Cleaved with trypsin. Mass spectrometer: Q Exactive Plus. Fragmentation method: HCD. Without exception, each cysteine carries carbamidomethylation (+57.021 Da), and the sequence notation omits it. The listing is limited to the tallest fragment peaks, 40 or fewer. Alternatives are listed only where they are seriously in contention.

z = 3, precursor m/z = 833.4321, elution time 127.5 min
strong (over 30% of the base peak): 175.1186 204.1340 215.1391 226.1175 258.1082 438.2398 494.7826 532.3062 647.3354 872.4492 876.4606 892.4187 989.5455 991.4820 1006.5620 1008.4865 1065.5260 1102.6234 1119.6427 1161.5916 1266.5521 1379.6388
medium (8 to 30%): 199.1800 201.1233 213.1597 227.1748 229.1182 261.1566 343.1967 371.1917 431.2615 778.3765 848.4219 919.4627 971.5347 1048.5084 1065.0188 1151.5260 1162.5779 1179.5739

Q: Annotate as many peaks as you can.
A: 199.1800 is internal LL-28, 201.1233 is internal LD-28, 204.1340 is y2, 215.1391 is internal TI, 227.1748 is internal LL, 229.1182 is internal LD, 431.2615 is y4, 438.2398 is b9-18^2, 494.7826 is b10-18^2, 532.3062 is y5, 647.3354 is y6, 778.3765 is y7, 876.4606 is b9-17, 892.4187 is y8, 989.5455 is b10-17, 991.4820 is y9, 1006.5620 is b10, 1102.6234 is b11-17, 1119.6427 is b11, 1151.5260 is y10, 1266.5521 is y11, 1379.6388 is y12

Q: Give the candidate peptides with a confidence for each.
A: QTAALLHGTIILDCVNMDTNIGK (almost certain)

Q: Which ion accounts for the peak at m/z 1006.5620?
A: The annotation at m/z 1006.5620 is b10, which stands for the first 10 residues (QTAALLHGTI), charge 1+.